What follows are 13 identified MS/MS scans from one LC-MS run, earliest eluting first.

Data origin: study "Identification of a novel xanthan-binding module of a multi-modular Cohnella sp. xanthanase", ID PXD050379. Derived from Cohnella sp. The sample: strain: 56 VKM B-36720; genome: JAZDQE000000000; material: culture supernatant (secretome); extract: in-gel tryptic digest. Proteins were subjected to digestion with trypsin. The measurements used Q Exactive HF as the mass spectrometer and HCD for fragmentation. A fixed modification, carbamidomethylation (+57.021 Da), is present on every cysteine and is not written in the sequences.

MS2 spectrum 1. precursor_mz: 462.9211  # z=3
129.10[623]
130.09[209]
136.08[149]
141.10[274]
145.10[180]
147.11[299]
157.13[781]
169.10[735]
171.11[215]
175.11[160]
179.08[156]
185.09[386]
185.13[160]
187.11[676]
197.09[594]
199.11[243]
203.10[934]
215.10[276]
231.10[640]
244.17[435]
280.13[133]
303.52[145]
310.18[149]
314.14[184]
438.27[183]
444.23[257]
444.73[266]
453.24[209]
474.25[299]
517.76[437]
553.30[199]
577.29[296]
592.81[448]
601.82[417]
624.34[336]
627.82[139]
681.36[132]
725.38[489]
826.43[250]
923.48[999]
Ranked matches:
1. AIEEKDVTKEPK (90%)
Annotated peaks: 157.13 a2+, 187.11 y3++, 129.10 y1-H2O+, 592.81 y10-H2O++, 244.17 y2+, 601.82 y10++, 147.11 y1+, 130.09 y1-NH3+, 553.30 b5-H2O+, 185.13 b2+

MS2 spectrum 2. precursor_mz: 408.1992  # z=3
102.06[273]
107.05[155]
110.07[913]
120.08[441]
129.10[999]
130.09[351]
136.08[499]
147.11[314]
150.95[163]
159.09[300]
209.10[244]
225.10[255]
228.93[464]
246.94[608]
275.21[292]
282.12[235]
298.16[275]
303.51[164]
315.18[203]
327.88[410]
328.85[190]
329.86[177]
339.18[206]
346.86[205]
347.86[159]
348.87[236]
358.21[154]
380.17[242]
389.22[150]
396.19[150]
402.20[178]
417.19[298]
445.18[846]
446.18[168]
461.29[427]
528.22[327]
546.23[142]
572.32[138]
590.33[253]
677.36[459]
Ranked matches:
1. HSGYTSEWKK (99%)
Annotated peaks: 129.10 y1-H2O+, 110.07 immonium H, 445.18 b4+, 136.08 immonium Y, 677.36 y5+, 461.29 y3+, 130.09 y1-NH3+, 528.22 b5-H2O+, 147.11 y1+, 159.09 immonium W, 417.19 a4+, 275.21 y2+, 102.06 immonium E, 225.10 b2+, 590.33 y4+, 282.12 b3+, 339.18 y5++, 315.18 internal-WK, 402.20 precursor-H2O+++, 546.23 b5+, 572.32 y4-H2O+

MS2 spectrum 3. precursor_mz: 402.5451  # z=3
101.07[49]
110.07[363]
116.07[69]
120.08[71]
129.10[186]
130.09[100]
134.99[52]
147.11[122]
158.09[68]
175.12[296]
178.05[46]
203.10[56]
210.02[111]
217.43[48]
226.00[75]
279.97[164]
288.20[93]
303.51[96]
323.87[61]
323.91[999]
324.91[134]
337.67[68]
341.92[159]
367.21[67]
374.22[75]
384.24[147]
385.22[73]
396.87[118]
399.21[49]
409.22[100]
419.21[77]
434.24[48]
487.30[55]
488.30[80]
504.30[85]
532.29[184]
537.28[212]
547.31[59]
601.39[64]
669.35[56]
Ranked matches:
1. RDFIHQYAR (99%)
Annotated peaks: 110.07 immonium H, 175.12 y1+, 537.28 y4+, 532.29 b4+, 396.87 precursor-NH3+++, 409.22 y3+, 504.30 a4+, 419.21 b3+, 120.08 immonium F, 337.67 y5++, 158.09 y1-NH3+, 669.35 b5+, 399.21 b6++, 101.07 immonium Q

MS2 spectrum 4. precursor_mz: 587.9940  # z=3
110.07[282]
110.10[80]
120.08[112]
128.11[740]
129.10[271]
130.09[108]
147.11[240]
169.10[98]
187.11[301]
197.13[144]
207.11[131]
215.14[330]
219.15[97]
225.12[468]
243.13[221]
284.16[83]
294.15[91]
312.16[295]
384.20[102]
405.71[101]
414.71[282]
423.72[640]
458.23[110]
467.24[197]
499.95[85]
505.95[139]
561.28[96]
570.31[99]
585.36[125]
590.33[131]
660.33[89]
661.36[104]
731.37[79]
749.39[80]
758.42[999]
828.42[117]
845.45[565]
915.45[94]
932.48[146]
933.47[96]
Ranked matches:
1. FVHTVAAQSVHPEVLK (90%)
Annotated peaks: 758.42 y14++, 110.07 immonium H, 129.10 y1-H2O+, 147.11 y1+, 467.24 b4-H2O+, 505.95 y14+++, 585.36 y5+, 120.08 immonium F, 130.09 y1-NH3+, 384.20 b3+, 219.15 a2+

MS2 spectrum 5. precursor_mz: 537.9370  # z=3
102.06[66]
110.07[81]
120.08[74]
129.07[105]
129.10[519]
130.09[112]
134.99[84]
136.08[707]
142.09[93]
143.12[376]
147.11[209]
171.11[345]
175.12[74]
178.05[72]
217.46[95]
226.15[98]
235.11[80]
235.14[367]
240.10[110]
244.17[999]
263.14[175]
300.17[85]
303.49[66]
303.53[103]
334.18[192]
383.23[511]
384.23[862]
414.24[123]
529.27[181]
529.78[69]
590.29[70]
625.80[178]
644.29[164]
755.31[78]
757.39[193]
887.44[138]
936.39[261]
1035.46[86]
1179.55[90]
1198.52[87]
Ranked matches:
1. VAYVYEDDLGKDPK (90%)
Annotated peaks: 244.17 y2+, 136.08 immonium Y, 129.10 y1-H2O+, 143.12 a2+, 235.14 y4-H2O++, 171.11 b2+, 147.11 y1+, 334.18 b3+, 263.14 internal-YV, 887.44 y8+, 130.09 y1-NH3+, 226.15 y2-H2O+, 1179.55 y10+, 235.11 internal-AY, 102.06 immonium E

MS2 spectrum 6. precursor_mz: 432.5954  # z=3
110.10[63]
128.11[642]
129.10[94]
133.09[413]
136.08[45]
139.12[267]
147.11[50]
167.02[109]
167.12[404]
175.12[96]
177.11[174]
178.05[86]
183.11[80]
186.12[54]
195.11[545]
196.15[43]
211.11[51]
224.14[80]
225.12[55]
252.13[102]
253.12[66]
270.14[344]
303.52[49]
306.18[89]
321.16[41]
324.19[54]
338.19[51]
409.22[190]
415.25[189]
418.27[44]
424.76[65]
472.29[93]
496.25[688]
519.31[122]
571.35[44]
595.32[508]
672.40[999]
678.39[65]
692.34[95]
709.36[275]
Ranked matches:
1. LLHSIGGVTGTLK (90%)
Annotated peaks: 519.31 y5+, 129.10 y1-H2O+, 678.39 b7+, 147.11 y1+, 418.27 y4+

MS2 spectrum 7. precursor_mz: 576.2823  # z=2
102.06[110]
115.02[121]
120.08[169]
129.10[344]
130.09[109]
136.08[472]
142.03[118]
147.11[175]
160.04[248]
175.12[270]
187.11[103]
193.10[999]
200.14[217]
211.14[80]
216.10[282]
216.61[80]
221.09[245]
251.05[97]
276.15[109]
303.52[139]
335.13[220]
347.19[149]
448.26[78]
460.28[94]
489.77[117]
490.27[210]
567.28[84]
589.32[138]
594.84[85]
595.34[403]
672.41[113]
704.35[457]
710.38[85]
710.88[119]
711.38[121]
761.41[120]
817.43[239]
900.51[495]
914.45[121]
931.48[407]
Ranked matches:
1. GYNIDELAEK (99%)
Annotated peaks: 193.10 a2+, 136.08 immonium Y, 704.35 y6+, 931.48 y8+, 129.10 y1-H2O+, 221.09 b2+, 817.43 y7+, 335.13 b3+, 147.11 y1+, 347.19 y3+, 589.32 y5+, 914.45 y8-NH3+, 102.06 immonium E, 130.09 y1-NH3+, 276.15 y2+, 460.28 y4+, 567.28 precursor-H2O++

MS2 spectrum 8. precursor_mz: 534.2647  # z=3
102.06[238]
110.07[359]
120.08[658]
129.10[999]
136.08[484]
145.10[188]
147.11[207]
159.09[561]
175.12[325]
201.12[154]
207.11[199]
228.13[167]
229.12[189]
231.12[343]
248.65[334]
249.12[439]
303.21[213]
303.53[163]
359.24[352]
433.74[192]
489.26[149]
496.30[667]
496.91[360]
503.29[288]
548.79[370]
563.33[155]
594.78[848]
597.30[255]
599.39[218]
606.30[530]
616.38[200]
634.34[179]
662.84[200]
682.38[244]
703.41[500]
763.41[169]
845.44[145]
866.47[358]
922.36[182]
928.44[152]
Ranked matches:
1. EFLDTEYSLAEKR (90%)
Annotated peaks: 120.08 immonium F, 606.30 y10++, 703.41 y6+, 136.08 immonium Y, 249.12 a2+, 548.79 y9++, 866.47 y7+, 175.12 y1+, 503.29 y4+, 597.30 y10-H2O++, 102.06 a1+, 303.21 y2+, 616.38 y5+, 662.84 y11++, 433.74 y7++, 229.12 internal-LD, 201.12 internal-SL, 489.26 y8-H2O++

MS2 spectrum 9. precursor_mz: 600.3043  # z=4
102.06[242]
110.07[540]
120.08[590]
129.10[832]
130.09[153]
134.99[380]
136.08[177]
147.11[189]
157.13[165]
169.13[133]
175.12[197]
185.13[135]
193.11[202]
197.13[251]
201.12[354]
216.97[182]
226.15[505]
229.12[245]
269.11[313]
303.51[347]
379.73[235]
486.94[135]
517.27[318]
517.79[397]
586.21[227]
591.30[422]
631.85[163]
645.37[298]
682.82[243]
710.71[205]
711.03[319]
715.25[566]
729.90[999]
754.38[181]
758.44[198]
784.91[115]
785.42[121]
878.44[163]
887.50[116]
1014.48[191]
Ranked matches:
1. HMGMEEPKPVIDFELKENVR (99%)
Annotated peaks: 729.90 y12++, 120.08 immonium F, 715.25 b6+, 110.07 immonium H, 226.15 internal-PK, 517.79 y8++, 201.12 internal-ID-CO, 517.27 y4+, 269.11 b2+, 645.37 y5+, 197.13 internal-PV, 229.12 internal-ID, 682.82 b12++, 102.06 immonium E, 379.73 y6++, 586.21 b5+, 710.71 y18+++, 758.44 y6+, 175.12 y1+, 754.38 y19+++, 631.85 y10++, 486.94 y12+++, 169.13 internal-PV-CO, 887.50 y7+

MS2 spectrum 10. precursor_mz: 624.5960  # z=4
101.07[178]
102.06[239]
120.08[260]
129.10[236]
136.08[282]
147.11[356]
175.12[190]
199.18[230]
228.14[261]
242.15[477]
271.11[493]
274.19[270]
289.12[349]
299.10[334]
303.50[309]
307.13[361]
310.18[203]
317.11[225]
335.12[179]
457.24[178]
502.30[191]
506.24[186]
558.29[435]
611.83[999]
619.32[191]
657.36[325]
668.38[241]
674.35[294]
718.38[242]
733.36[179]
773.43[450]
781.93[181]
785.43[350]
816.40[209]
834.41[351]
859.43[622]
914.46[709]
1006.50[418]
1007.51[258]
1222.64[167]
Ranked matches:
1. RGEYLGGTVQVIPHITNEIKDR (90%)
Annotated peaks: 611.83 y10++, 773.43 y13-NH3++, 834.41 b8+, 136.08 immonium Y, 228.14 internal-LGG, 718.38 y19+++, 668.38 y11++, 102.06 immonium E, 816.40 b8-H2O+, 619.32 b5+, 175.12 y1+, 506.24 b4+, 781.93 y13++, 733.36 b7+, 101.07 immonium Q, 1222.64 y10+

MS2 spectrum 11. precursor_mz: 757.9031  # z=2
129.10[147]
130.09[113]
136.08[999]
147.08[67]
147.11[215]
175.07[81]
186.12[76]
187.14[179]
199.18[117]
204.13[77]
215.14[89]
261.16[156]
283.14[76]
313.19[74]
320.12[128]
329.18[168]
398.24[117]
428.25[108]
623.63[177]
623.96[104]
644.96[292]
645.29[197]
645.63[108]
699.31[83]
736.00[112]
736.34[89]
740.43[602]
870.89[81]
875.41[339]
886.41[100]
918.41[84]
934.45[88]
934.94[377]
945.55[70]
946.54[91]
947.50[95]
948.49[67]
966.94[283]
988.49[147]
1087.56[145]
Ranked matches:
1. TINVVIPYYGYGR (90%)
Annotated peaks: 136.08 immonium Y, 875.41 y7+, 187.14 a2+, 329.18 b3+, 988.49 y8+, 1087.56 y9+, 428.25 b4+, 215.14 b2+, 313.19 internal-NVV

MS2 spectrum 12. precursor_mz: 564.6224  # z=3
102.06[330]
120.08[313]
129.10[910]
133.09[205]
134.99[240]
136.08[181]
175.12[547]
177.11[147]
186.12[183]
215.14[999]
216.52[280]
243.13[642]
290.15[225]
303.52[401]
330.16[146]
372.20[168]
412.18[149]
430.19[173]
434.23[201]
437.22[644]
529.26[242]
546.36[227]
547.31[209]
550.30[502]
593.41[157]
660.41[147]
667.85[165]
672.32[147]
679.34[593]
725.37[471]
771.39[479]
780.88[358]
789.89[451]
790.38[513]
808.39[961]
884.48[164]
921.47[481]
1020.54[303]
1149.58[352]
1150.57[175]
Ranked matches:
1. IEDGKEVIEELFDR (99%)
Annotated peaks: 215.14 a2+, 808.39 y6+, 437.22 y3+, 243.13 b2+, 679.34 y5+, 175.12 y1+, 790.38 y13++ 13C, 550.30 y4+, 921.47 y7+, 771.39 b7+, 725.37 y12++, 789.89 y13++, 780.88 y13-H2O++, 1149.58 y9+, 102.06 immonium E, 120.08 immonium F, 1020.54 y8+, 290.15 y2+, 186.12 internal-GK, 430.19 internal-EDGK, 667.85 y11++, 884.48 b8+, 672.32 b6+

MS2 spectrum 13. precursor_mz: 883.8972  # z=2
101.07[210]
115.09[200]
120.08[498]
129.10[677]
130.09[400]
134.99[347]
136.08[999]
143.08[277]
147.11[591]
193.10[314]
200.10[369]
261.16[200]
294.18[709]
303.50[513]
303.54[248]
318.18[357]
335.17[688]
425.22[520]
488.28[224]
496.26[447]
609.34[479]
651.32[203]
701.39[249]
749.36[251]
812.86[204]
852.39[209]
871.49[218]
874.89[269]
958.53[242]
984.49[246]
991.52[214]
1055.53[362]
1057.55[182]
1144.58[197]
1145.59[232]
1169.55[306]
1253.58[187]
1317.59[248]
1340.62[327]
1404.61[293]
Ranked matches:
1. AAGYSDM(+15.99)AM(+15.99)EVLAMFK (99%)
Annotated peaks: 136.08 immonium Y, 294.18 y2+, 129.10 y1-H2O+, 147.11 y1+, 425.22 y3+, 120.08 immonium F, 609.34 y5+, 496.26 y4+, 130.09 y1-NH3+, 200.10 b3+, 1055.53 y9+, 1340.62 y12-CH4SO+, 1404.61 y12+, 143.08 b2+, 874.89 precursor-H2O++, 1317.59 y11+, 984.49 y8+, 991.52 y9-CH4SO+, 812.86 y14++, 115.09 a2+